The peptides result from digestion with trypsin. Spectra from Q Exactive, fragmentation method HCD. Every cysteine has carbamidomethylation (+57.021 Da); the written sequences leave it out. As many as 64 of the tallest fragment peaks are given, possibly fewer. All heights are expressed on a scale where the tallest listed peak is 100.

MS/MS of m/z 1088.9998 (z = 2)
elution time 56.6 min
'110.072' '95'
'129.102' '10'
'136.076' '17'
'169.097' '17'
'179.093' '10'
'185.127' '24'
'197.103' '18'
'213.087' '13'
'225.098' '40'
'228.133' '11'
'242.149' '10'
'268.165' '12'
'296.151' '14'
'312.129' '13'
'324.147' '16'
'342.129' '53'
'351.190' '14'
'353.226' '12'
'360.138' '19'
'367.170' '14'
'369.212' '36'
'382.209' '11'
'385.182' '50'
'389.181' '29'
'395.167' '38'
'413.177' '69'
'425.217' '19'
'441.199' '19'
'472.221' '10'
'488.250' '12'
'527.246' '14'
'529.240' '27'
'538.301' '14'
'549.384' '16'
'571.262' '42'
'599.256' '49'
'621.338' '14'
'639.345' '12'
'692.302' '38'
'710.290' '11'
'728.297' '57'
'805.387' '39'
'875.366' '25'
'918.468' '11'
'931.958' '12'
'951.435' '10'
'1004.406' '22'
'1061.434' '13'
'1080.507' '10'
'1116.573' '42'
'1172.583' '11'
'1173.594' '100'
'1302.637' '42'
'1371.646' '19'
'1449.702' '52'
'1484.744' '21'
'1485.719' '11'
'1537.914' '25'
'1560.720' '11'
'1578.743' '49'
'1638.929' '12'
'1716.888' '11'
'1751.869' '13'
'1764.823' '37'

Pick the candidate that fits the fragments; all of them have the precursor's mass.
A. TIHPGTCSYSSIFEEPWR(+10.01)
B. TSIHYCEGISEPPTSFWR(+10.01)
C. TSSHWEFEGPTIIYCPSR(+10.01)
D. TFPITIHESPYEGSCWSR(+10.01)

The answer is C. Matched fragment ions of the b and y series: 1 for A, 1 for B, 19 for C and 1 for D.

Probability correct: 0.99
Peak annotations: [(110.072, "immonium H"), (136.076, "immonium Y"), (185.127, "y1"), (197.103, "internal SH-CO"), (225.098, "internal SH"), (296.151, "internal HW-CO"), (312.129, "internal SSH"), (324.147, "internal HW"), (369.212, "y3"), (385.182, "a4"), (395.167, "b4-H2O"), (413.177, "b4"), (529.240, "y4"), (571.262, "a5"), (599.256, "b5"), (692.302, "y5"), (710.290, "b6-H2O"), (728.297, "b6"), (805.387, "y6"), (875.366, "b7"), (918.468, "y7"), (951.435, "y15^2"), (1004.406, "b8"), (1061.434, "b9"), (1116.573, "y9"), (1173.594, "y10"), (1302.637, "y11"), (1449.702, "y12"), (1560.720, "y13-H2O"), (1578.743, "y13"), (1764.823, "y14")]